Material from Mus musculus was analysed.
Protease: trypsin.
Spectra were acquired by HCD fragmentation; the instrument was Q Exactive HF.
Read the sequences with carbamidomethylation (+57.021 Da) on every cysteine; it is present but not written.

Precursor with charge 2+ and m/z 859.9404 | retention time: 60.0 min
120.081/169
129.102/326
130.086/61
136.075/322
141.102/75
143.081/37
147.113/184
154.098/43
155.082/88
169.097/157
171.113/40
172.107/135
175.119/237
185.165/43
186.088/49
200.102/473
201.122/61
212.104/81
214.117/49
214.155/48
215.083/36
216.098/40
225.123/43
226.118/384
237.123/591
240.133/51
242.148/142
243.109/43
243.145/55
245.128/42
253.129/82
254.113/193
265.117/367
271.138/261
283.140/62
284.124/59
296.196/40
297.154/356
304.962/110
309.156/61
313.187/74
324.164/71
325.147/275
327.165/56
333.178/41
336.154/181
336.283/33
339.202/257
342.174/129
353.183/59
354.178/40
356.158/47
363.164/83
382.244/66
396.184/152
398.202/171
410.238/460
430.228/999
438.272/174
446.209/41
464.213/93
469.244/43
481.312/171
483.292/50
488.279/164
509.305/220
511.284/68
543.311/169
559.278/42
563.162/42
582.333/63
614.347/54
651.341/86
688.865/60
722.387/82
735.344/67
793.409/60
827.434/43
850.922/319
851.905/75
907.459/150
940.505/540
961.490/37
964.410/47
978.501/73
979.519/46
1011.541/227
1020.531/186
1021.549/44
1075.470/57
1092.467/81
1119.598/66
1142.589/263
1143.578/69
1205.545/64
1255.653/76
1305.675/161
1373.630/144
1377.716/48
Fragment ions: 129.102 y1-H2O, 130.086 y1-NH3, 136.075 Imm-Y, 147.113 y1, 237.123 a2, 265.117 b2, 284.124 int PGE, 297.154 int APQ, 309.156 int PQT-H2O, 313.187 int AQL, 327.165 int PQT, 333.178 y3, 336.154 b3, 339.202 int ALPG, 363.164 int YAQ, 398.202 int APQT, 430.228 y4, 464.213 b4, 511.284 int PQTAL, 543.311 y5, 614.347 y6, 940.505 y9, 1011.541 y10, 1142.589 y11
Interpretation: TYAQLMAPQTALPGEK - secure, 99%
Modifications: none
Elemental formula: C76H123N19O24S
Calculated monoisotopic mass: 1717.8709 Da
Precursor error: -2.7 ppm
Bonds covered: 11 of 15